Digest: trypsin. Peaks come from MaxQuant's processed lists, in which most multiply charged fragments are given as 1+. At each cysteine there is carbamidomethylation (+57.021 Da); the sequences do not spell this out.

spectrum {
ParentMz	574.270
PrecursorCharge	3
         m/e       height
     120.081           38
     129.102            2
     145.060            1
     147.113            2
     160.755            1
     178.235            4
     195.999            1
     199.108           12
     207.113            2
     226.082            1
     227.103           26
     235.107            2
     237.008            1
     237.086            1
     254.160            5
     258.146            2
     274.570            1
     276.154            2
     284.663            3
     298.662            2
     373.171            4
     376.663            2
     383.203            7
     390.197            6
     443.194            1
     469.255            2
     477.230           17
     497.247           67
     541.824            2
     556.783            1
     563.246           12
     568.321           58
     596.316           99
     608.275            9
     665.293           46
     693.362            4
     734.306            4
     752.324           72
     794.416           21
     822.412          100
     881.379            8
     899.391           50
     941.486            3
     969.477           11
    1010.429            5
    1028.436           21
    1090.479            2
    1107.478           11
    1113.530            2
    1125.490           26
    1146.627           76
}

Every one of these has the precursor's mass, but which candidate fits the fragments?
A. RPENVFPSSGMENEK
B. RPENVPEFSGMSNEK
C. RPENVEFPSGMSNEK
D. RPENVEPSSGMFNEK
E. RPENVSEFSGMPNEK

Selected: B, RPENVPEFSGMSNEK.

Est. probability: 0.99
Peak annotations: [(120.081, "immonium F"), (129.102, "y_1-H2O"), (145.060, "int. SG"), (147.113, "y_1"), (199.108, "int. PE-CO"), (207.113, "int. FS-CO"), (227.103, "int. PE"), (235.107, "int. FS"), (254.160, "b_2"), (258.146, "y_2-H2O"), (276.154, "y_2"), (298.662, "b_5++"), (373.171, "y_3-NH3"), (376.663, "y_7++"), (383.203, "b_3"), (390.197, "y_3"), (469.255, "a_4"), (477.230, "y_4"), (497.247, "b_4"), (563.246, "y_10++"), (568.321, "a_5"), (596.316, "b_5"), (608.275, "y_5"), (665.293, "y_6"), (693.362, "b_6"), (734.306, "y_7-H2O"), (752.324, "y_7"), (794.416, "a_7"), (822.412, "b_7"), (881.379, "y_8-H2O"), (899.391, "y_8"), (941.486, "a_8"), (969.477, "b_8"), (1010.429, "y_9-H2O"), (1028.436, "y_9"), (1107.478, "y_10-H2O"), (1113.530, "b_10"), (1125.490, "y_10")]